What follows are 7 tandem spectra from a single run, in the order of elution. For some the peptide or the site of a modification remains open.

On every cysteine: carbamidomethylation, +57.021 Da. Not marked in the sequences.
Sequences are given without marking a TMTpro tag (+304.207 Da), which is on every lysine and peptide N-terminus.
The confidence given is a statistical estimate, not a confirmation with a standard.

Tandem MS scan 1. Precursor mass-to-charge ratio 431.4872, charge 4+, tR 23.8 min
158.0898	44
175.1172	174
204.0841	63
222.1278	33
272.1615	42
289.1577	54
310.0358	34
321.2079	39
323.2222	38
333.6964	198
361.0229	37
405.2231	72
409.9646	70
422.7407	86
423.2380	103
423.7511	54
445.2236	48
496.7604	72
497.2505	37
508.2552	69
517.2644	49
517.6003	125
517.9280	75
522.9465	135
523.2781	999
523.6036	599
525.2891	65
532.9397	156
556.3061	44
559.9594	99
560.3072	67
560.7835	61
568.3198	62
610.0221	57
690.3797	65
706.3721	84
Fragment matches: no assignments
Plausible peptides: unassigned

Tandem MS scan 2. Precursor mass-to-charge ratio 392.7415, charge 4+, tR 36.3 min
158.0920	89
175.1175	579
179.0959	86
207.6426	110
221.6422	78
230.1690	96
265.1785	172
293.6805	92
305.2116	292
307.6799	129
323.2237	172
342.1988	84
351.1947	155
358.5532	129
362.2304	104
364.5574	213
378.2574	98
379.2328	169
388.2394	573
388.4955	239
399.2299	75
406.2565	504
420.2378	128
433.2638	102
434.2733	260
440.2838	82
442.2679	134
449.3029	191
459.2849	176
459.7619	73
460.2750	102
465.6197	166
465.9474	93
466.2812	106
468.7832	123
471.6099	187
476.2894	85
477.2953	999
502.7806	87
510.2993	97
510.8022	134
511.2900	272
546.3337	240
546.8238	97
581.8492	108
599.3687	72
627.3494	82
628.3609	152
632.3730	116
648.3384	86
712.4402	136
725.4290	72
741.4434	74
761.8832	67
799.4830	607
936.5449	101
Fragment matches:
- 175.1175: y1 +R
- 546.3337: y6++
- 364.5574: y6+++
- 581.8492: y7++ +A
- 388.2394: y7+++
- 406.2565: b1 +T
- 477.2953: b2 +A
- 307.6799: b3++ +H
- 351.1947: b4++ +S
- 158.0920: y1-NH3
- 459.2849: b2-H2O
- 449.3029: a2
- 305.2116: cleaved tag
Plausible peptides:
1. TAHSLFKR (confidence 65%)

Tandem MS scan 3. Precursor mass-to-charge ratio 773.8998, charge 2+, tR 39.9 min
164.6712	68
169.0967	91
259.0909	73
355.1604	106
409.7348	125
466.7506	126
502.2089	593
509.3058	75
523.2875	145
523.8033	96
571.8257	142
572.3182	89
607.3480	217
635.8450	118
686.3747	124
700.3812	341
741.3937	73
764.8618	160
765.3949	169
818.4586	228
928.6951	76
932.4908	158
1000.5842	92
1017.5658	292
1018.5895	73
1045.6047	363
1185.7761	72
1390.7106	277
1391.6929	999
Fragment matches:
- 502.2089: y5
- 818.4586: b4
- 932.4908: b5 +N
- 466.7506: b5++
- 1045.6047: b6 +L
- 523.2875: b6++
- 571.8257: b7++ +P
- 607.3480: b8++ +A
- 635.8450: b9++ +G
- 700.3812: b10++ +E
- 259.0909: y2-H2O
- 765.3949: parent-NH3++
- 169.0967: internal PA
- 355.1604: internal PAGE
Plausible peptides:
1. RIEDNLPAGEE (confidence 95%)
Modified residues: only the fixed ones; Elemental formula: C59[13C]7H108N16[15N]2O24; Order not fixed by the main ion series: R1-D4

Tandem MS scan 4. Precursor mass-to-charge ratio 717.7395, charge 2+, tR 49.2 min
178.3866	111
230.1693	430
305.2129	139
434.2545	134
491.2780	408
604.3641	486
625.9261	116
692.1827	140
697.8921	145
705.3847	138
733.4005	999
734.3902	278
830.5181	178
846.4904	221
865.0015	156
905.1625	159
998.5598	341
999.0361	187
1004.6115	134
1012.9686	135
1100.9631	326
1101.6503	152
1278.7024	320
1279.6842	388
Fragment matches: no assignments
Plausible peptides: none found

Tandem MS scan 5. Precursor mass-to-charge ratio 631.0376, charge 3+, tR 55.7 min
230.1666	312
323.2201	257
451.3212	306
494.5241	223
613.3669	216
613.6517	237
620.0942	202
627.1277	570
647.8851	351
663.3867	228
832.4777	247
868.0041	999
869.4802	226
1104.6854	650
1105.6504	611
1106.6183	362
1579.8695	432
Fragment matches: no assignments
Plausible peptides: no reliable match

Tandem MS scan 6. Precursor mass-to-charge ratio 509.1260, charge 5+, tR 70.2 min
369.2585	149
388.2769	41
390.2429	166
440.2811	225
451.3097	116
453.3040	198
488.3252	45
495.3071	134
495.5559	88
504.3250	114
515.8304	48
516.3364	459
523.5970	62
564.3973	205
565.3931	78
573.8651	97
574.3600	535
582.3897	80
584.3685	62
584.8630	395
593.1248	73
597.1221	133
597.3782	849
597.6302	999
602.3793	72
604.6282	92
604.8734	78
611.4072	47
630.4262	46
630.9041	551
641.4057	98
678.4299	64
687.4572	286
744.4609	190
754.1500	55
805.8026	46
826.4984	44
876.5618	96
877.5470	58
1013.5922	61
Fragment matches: no assignments
Plausible peptides: none found

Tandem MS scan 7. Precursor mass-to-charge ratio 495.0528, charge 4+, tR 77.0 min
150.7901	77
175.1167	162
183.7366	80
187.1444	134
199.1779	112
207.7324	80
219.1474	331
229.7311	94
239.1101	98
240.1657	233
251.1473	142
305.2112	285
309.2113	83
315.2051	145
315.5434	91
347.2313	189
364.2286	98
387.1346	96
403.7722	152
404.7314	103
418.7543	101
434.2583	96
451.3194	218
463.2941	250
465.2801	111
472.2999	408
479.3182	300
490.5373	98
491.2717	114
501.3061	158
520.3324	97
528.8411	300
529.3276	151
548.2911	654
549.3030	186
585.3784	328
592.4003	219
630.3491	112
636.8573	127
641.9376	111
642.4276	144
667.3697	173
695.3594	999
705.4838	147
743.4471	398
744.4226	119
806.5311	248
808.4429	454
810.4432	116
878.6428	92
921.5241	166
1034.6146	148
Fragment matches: no assignments
Plausible peptides: unassigned

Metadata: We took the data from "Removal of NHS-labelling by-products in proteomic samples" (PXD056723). Organisms in this study: Homo sapiens and Bos taurus. Recorded for this sample: strain: Expi293; material: cell line tryptic peptides; treatment: Tris quench. Protease: trypsin. Spectra were acquired by HCD fragmentation; the instrument was Orbitrap Ascend.